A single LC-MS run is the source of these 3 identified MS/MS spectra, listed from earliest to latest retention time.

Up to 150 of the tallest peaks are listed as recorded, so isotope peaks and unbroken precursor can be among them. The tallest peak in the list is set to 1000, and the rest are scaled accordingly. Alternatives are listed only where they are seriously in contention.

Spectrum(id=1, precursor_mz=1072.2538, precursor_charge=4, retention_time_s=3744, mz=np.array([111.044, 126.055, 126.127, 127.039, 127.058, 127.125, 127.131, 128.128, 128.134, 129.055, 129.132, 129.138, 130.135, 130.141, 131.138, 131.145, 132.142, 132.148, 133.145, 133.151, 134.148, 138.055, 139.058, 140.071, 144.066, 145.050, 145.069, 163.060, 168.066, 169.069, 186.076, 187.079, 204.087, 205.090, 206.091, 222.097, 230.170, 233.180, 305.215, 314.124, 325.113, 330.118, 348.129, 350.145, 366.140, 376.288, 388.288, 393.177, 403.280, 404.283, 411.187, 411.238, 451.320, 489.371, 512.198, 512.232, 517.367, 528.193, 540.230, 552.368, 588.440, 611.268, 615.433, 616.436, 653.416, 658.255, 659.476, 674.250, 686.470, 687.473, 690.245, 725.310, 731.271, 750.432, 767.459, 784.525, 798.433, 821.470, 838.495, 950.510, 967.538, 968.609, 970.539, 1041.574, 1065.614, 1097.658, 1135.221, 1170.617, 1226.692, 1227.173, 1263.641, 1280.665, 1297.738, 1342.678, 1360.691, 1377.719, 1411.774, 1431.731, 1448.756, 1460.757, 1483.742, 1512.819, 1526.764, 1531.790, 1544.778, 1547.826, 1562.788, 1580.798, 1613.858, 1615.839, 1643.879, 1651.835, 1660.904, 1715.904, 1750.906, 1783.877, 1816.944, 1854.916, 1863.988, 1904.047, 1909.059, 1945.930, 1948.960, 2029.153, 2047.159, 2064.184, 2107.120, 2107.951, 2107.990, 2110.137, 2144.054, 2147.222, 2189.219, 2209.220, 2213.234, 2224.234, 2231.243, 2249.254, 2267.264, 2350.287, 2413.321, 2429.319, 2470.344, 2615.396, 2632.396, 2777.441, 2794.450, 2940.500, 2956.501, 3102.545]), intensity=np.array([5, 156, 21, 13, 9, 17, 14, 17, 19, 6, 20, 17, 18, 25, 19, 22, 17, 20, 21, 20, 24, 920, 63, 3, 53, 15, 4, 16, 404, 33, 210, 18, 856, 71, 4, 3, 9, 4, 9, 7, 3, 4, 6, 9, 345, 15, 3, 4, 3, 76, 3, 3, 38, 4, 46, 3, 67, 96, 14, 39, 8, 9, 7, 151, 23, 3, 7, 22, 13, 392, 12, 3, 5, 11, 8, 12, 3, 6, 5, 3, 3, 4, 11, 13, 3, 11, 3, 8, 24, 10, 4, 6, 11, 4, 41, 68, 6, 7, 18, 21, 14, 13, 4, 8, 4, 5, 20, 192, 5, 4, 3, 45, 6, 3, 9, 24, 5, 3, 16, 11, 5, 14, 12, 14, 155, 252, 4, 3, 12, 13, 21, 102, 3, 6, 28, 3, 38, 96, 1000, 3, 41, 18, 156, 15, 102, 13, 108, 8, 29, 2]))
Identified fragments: 451.320 = y1, 552.368 = y2, 653.416 = y3, 1377.719 = y10, 1448.756 = y11, 404.283 = b1, 517.367 = b2, 616.436 = b3, 687.473 = b4, 784.525 = b5, 1097.658 = b8, 1226.692 = b9, 1297.738 = b10, 1512.819 = b12, 750.432 = y4-NH3, 1360.691 = y10-NH3, 376.288 = a1, 659.476 = a4, 138.055 = HexNAc fragment oxonium, 144.066 = HexNAc fragment oxonium, 168.066 = HexNAc-2H2O oxonium, 186.076 = HexNAc-H2O oxonium, 204.087 = HexNAc oxonium, 366.140 = HexHexNAc oxonium, 512.198 = HexHexNAcFuc oxonium, 528.193 = Hex2HexNAc oxonium, 2064.184 = Y0, 2267.264 = Y1, 2413.321 = Y1+Fuc, 2470.344 = Y2, 2632.396 = Y3, 2794.450 = Y4, 2956.501 = Y5, 411.187 = int PPSE, 540.230 = int PPSEE, 611.268 = int PPSEEA, 305.215 = tag ion, 126.127 = reporter ion, 127.125 = reporter ion, 127.131 = reporter ion, 128.128 = reporter ion, 128.134 = reporter ion, 129.132 = reporter ion, 129.138 = reporter ion, 130.135 = reporter ion, 130.141 = reporter ion, 131.138 = reporter ion, 131.145 = reporter ion, 132.142 = reporter ion, 132.148 = reporter ion, 133.145 = reporter ion, 133.151 = reporter ion, 134.148 = reporter ion, 139.058 = HexNAc fragment oxonium M+1, 145.069 = HexNAc fragment oxonium M+1, 169.069 = HexNAc-2H2O oxonium M+1, 187.079 = HexNAc-H2O oxonium M+1, 205.090 = HexNAc oxonium M+1, 206.091 = HexNAc oxonium M+2
Putative peptide: (tmtpro)-VLVAPPSEEANTTK(tmtpro), glycosylated (about 2222 Da of glycan, composition uncertain)
Posterior probability: 90%
Other possibilities: none close

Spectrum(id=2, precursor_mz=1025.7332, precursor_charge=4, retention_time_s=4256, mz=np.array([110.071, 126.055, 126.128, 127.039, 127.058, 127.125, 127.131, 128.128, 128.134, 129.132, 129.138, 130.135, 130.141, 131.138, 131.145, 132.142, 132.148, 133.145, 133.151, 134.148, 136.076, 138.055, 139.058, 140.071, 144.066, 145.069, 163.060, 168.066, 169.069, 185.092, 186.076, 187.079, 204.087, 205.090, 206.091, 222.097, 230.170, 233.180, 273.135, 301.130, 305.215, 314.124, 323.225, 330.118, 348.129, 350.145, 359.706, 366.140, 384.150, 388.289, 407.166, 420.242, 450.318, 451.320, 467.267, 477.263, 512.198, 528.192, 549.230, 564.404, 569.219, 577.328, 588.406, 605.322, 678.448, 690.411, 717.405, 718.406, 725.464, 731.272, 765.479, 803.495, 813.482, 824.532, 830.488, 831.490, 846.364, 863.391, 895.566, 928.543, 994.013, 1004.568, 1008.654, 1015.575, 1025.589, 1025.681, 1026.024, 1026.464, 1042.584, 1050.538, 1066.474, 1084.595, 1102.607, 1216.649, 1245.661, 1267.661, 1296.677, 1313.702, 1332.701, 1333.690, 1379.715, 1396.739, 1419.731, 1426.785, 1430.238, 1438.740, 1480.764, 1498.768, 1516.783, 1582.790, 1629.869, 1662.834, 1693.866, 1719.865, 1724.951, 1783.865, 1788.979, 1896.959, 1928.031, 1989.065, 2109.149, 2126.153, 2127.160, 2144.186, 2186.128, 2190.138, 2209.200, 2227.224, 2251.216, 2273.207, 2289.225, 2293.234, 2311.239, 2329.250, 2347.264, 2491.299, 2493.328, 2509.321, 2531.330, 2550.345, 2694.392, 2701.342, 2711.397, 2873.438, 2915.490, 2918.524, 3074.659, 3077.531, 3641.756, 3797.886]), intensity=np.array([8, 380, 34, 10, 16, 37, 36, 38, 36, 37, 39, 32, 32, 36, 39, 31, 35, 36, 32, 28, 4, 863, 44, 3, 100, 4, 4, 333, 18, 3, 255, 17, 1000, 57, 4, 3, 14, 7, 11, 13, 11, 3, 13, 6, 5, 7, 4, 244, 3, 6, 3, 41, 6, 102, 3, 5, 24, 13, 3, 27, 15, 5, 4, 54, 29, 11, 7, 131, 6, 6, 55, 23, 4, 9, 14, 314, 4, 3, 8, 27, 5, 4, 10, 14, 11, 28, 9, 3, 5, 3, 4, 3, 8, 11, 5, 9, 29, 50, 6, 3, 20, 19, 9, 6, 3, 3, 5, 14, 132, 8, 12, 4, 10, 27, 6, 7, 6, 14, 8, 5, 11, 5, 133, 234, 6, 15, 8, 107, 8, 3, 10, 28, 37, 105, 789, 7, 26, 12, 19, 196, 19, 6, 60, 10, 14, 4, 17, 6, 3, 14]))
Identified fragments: 451.320 = y1, 564.404 = y2, 678.448 = y3, 765.479 = y4, 1313.702 = y9, 420.242 = b1, 605.322 = b3, 718.406 = b4, 831.490 = b5, 928.543 = b6, 1015.575 = b7, 1216.649 = b9, 1379.715 = b10, 1693.866 = b13, 1296.677 = y9-NH3, 690.411 = a4, 803.495 = a5, 138.055 = HexNAc fragment oxonium, 144.066 = HexNAc fragment oxonium, 168.066 = HexNAc-2H2O oxonium, 186.076 = HexNAc-H2O oxonium, 204.087 = HexNAc oxonium, 366.140 = HexHexNAc oxonium, 512.198 = HexHexNAcFuc oxonium, 528.192 = Hex2HexNAc oxonium, 2144.186 = Y0, 2347.264 = Y1, 2493.328 = Y1+Fuc, 2550.345 = Y2, 185.092 = int PS, 549.230 = int PSSNY, 305.215 = tag ion, 126.128 = reporter ion, 127.125 = reporter ion, 127.131 = reporter ion, 128.128 = reporter ion, 128.134 = reporter ion, 129.132 = reporter ion, 129.138 = reporter ion, 130.135 = reporter ion, 130.141 = reporter ion, 131.138 = reporter ion, 131.145 = reporter ion, 132.142 = reporter ion, 132.148 = reporter ion, 133.145 = reporter ion, 133.151 = reporter ion, 134.148 = reporter ion, 139.058 = HexNAc fragment oxonium M+1, 145.069 = HexNAc fragment oxonium M+1, 169.069 = HexNAc-2H2O oxonium M+1, 187.079 = HexNAc-H2O oxonium M+1, 205.090 = HexNAc oxonium M+1, 206.091 = HexNAc oxonium M+2
Putative peptide: (tmtpro)-DGQLLPSSNYSNIK(tmtpro) carrying about 1956 Da of N-glycan of unsettled composition
Posterior probability: 90%
Other possibilities: none close

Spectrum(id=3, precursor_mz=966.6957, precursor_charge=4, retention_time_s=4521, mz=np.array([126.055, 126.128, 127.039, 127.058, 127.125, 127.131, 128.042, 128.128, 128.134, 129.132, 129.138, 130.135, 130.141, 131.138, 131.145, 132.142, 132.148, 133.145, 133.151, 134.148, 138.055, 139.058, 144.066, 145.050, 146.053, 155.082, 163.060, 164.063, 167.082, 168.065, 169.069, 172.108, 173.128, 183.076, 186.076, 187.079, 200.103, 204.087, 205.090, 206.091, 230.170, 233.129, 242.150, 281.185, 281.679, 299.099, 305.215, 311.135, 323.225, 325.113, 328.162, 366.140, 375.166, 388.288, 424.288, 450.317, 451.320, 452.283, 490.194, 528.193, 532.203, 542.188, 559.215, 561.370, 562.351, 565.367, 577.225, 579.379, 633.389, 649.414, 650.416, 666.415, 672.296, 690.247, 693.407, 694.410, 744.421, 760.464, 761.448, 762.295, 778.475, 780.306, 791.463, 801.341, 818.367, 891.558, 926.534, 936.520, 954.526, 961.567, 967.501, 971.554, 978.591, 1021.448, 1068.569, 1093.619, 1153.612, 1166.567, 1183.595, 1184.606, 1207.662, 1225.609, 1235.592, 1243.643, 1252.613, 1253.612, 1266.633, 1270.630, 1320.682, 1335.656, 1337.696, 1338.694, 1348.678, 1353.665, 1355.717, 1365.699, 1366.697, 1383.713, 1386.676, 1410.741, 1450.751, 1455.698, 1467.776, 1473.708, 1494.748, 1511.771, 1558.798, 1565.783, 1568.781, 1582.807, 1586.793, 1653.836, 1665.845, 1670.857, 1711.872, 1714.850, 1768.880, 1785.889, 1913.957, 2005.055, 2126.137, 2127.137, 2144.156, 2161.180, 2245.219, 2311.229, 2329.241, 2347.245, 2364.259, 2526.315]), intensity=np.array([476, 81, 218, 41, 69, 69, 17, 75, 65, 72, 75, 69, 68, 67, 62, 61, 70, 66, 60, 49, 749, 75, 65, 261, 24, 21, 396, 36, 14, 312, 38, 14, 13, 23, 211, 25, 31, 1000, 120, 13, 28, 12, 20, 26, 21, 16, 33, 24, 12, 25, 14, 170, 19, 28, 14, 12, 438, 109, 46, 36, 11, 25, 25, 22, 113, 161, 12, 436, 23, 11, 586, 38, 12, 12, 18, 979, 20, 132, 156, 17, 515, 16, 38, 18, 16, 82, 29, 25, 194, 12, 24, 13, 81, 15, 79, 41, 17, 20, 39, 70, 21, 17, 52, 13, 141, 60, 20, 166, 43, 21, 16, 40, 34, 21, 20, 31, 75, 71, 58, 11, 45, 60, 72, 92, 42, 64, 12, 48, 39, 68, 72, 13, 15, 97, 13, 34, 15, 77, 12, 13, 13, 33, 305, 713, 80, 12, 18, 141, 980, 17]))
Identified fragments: 451.320 = y1, 579.379 = y2, 650.416 = y3, 778.475 = y4, 891.558 = y5, 978.591 = y6, 1093.619 = y7, 1207.662 = y8, 1467.776 = y10, 452.283 = b1, 565.367 = b2, 694.410 = b3, 791.463 = b4, 954.526 = b5, 1068.569 = b6, 1183.595 = b7, 1270.630 = b8, 1383.713 = b9, 1511.771 = b10, 1582.807 = b11, 561.370 = y2-H2O, 562.351 = y2-NH3, 281.679 = y2-NH3(2+), 633.389 = y3-NH3, 760.464 = y4-H2O, 761.448 = y4-NH3, 1450.751 = y10-NH3, 936.520 = b5-H2O, 1166.567 = b7-NH3, 1252.613 = b8-H2O, 1365.699 = b9-H2O, 1366.697 = b9-NH3, 1494.748 = b10-NH3, 1565.783 = b11-NH3, 424.288 = a1, 666.415 = a3, 926.534 = a5, 1355.717 = a9, 138.055 = HexNAc fragment oxonium, 144.066 = HexNAc fragment oxonium, 168.065 = HexNAc-2H2O oxonium, 186.076 = HexNAc-H2O oxonium, 204.087 = HexNAc oxonium, 366.140 = HexHexNAc oxonium, 528.193 = Hex2HexNAc oxonium, 2161.180 = Y0, 2364.259 = Y1, 172.108 = int QA-CO, 200.103 = int QA, 242.150 = int IQ, 328.162 = int QAQ, 375.166 = int PYN, 490.194 = int PYND, 577.225 = int PYNDS, 305.215 = tag ion, 126.128 = reporter ion, 127.125 = reporter ion, 127.131 = reporter ion, 128.128 = reporter ion, 128.134 = reporter ion, 129.132 = reporter ion, 129.138 = reporter ion, 130.135 = reporter ion, 130.141 = reporter ion, 131.138 = reporter ion, 131.145 = reporter ion, 132.142 = reporter ion, 132.148 = reporter ion, 133.145 = reporter ion, 133.151 = reporter ion, 134.148 = reporter ion, 139.058 = HexNAc fragment oxonium M+1, 169.069 = HexNAc-2H2O oxonium M+1, 187.079 = HexNAc-H2O oxonium M+1, 205.090 = HexNAc oxonium M+1, 206.091 = HexNAc oxonium M+2, 1253.612 = b8-H2O M+1
Putative peptide: (tmtpro)-FLEPYN(HexNAc2Hex8)DSIQAQK(tmtpro)
Posterior probability: 90%
Other possibilities: none close
Elemental formula: C150[13C]14H261N21[15N]4O79
Protein's organism: Rattus norvegicus

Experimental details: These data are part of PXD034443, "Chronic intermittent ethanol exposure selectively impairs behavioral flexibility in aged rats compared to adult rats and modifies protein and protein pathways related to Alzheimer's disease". The sample comes from Rattus norvegicus. Sample conditions: material: hippocampus; time: young adult (8 weeks old at start); tmt mix: ethanol gavage and water gavage rats; fraction: 2. Proteolysis: trypsin. The instrument was Q Exactive HF.